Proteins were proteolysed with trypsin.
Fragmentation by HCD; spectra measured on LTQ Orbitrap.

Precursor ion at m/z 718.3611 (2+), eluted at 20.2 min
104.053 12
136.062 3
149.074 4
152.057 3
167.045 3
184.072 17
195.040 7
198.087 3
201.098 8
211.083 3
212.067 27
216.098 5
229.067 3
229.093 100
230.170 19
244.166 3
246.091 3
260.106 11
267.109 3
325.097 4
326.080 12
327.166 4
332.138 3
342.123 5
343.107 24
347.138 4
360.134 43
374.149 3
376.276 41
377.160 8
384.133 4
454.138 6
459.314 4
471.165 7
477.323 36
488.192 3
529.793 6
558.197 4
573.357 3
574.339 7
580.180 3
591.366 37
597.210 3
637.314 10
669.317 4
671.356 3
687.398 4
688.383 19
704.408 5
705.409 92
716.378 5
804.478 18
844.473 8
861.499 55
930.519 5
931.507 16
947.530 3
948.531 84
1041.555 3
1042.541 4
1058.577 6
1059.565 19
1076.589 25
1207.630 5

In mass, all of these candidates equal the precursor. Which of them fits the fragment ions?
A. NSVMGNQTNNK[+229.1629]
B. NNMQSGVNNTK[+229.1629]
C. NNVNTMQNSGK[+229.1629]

B, sequence NNMQSGVNNTK[+229.1629].

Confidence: 99%
Assignments: 229.093 b2, 705.409 y4, 948.531 y7, 861.499 y6, 360.134 b3, 376.276 y1, 591.366 y3, 477.323 y2, 212.067 b2-NH3, 1076.589 y8, 343.107 b3-NH3, 230.170 tag ion, 688.383 y4-NH3, 1059.565 y8-NH3, 804.478 y5, 931.507 y7-NH3, 104.053 imm(M), 260.106 MQ internal, 844.473 y6-NH3, 201.098 a2, 471.165 b4-NH3, 574.339 y3-NH3, 1058.577 y8-H2O, 529.793 y8-H2O++, 216.098 QS internal, 1207.630 y9, 930.519 y7-H2O, 342.123 b3-H2O, 347.138 MQS internal, 687.398 y4-H2O, 459.314 y2-H2O, 558.197 b5-NH3, 246.091 NM internal, 332.138 a3, 488.192 b4, 573.357 y3-H2O, 198.087 QS-H2O internal, 374.149 NMQ internal, 211.083 b2-H2O